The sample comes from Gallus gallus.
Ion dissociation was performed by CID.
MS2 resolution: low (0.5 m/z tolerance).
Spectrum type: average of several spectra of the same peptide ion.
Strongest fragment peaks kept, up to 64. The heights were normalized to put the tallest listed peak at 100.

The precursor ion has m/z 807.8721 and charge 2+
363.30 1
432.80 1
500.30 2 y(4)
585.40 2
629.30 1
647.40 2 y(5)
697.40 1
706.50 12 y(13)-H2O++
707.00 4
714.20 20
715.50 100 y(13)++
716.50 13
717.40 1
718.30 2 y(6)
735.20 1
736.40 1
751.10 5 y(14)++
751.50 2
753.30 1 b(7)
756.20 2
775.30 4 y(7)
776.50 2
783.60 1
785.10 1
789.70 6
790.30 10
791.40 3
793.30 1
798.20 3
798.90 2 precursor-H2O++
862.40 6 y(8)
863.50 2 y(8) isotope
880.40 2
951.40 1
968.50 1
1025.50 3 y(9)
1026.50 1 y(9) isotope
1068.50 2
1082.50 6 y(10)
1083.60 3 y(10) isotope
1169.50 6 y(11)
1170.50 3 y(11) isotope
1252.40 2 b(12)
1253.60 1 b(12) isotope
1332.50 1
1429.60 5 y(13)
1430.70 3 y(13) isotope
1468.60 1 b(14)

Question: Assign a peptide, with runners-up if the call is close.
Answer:
  NAPYSGYSGAFHCLK | high

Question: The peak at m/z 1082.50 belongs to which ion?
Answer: The m/z 1082.50 peak is y(10), meaning the last 10 residues (GYSGAFHCLK), charge 1+.